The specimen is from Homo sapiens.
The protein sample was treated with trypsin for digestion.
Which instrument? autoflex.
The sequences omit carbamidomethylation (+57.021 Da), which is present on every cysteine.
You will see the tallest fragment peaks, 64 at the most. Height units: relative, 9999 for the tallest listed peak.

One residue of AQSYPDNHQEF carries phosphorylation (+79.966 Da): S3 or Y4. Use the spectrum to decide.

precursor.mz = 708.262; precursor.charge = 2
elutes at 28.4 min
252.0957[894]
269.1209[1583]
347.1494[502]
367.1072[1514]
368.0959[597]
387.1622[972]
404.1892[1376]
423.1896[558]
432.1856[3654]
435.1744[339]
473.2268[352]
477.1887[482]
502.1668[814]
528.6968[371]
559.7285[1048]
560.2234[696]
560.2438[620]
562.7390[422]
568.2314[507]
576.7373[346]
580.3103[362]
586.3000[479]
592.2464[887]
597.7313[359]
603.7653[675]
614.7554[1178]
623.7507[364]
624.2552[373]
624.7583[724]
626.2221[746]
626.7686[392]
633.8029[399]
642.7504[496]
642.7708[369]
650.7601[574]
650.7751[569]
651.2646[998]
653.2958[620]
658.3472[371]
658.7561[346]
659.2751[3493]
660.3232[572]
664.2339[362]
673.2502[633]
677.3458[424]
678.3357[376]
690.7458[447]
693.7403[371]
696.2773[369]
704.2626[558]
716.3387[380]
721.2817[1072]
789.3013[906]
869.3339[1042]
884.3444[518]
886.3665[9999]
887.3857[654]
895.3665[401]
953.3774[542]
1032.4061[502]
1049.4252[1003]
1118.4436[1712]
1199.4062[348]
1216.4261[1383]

The site is S3: AQS(ph)YPDNHQEF. Fits S3, not Y4: b3 at 367.1072 and y8 at 1049.4252.

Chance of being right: 0.99
Annotation: b3-H3PO4 = 269.1209 | b3 = 367.1072 | y3 = 423.1896 | b4-H3PO4 = 432.1856 | y7-NH3²⁺ = 435.1744 | y9-H3PO4²⁺ = 559.7285 | y4 = 560.2438 | b10-H3PO4²⁺ = 576.7373 | PDNHQ internal = 592.2464 | y10-H3PO4²⁺ = 623.7507 | y10-H3PO4²⁺ isotope = 624.2552 | precursor-H3PO4²⁺ = 659.2751 | y10-NH3²⁺ = 664.2339 | y6 = 789.3013 | y7-NH3 = 869.3339 | y7 = 886.3665 | b8-H3PO4 = 895.3665 | y8-NH3 = 1032.4061 | y8 = 1049.4252 | y9-H3PO4 = 1118.4436 | y9-NH3 = 1199.4062 | y9 = 1216.4261